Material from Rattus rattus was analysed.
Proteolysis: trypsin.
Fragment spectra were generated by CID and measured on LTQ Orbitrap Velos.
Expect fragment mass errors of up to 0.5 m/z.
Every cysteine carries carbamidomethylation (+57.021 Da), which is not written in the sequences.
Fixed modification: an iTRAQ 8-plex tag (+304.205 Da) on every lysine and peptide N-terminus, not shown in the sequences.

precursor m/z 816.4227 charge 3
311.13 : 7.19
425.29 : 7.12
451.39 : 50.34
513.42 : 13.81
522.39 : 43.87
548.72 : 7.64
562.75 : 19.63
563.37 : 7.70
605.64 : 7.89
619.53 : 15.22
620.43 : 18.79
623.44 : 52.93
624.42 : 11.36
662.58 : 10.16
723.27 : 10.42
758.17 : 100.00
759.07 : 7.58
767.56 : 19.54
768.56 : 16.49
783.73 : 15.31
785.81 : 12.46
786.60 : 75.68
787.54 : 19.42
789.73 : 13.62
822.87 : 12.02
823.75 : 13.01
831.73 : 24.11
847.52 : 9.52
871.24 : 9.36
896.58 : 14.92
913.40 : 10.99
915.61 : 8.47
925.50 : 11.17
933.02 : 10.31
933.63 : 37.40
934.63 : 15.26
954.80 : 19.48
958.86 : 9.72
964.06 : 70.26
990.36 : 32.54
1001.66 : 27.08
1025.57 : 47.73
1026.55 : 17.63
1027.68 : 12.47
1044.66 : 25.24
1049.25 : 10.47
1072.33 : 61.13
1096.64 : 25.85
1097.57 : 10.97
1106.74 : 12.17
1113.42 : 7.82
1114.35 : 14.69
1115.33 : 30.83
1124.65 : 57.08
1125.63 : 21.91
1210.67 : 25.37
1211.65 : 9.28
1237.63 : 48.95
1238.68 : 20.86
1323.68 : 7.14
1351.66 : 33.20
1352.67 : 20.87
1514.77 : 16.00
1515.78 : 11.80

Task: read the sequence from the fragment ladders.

The precursor appears at m/z 816.4227 with charge 3+; its neutral mass is 2446.246 Da.

Starting from water plus a proton (19.018), the y series reads from the C-terminus:
y1 451.39: +432.37 = K(+304.21)
y2 522.39: +71.00 = A
y3 623.44: +101.05 = T
y4 786.60: +163.16 = Y
y5 933.63: +147.03 = maybe F, or M(+15.99)
y6 1096.64: +163.01 = Y
y7 1210.67: +114.03 = N
y8 1323.68: +113.01 = L/I
What remains between the final y ion and the whole peptide (MH+)? 1123.57 = a stretch that the mass alone does not identify

b ions read from the N-terminal end; the starting point is a proton (1.007):
b? 620.43: +619.42 = tentatively E + W, after taking off the terminal +304.21, order unknown
b? 896.58: +276.15 = tentatively E + F, or E + M(+15.99), or L/I + Y, order unknown
b? 1025.57: +128.99 = E
b? 1124.65: +99.08 = V
b? 1237.63: +112.98 = L/I
b? 1351.66: +114.03 = N
b? 1514.77: +163.11 = Y

Putting the steps together: (619.42 Da)(276.15 Da)EVLNY(147.03 Da)YTAK. This is not a full sequence. Mass does not tell L from I, so L stands for either.

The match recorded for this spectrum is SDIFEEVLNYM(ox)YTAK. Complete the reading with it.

(itraq8)-SDI weighs 619.348, for the gap of 619.42.
FE weighs 276.111, for the gap of 276.15.
M(ox) weighs 147.035, for the gap of 147.03.
Calculated mass 2446.255 Da; observed 2446.246 Da.

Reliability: 0.99
Assigned peaks: y1 at 451.39 | b6 2+ at 513.42 | y2 at 522.39 | y6 2+ at 548.72 | b7 2+ at 562.75 | b8 2+ at 619.53 | b3 at 620.43 | y3 at 623.44 | y3 13C at 624.42 | y8 2+ at 662.58 | b10 2+ at 758.17 | b4 or y10-H2O 2+ at 767.56 | y4 at 786.60 | y4 13C at 787.54 | b11 2+ at 831.73 | b5 at 896.58 | b12 2+ at 913.40 | y5-H2O at 915.61 | y5 at 933.63 | y5 13C at 934.63 | b14-H2O 2+ at 990.36 | b6 at 1025.57 | b6 13C at 1026.55 | y6 at 1096.64 | y6 13C at 1097.57 | b7 at 1124.65 | b7 13C at 1125.63 | y7 at 1210.67 | y7 13C at 1211.65 | b8 at 1237.63 | b8 13C at 1238.68 | y8 at 1323.68 | b9 at 1351.66 | b9 13C at 1352.67 | b10 at 1514.77 | b10 13C at 1515.78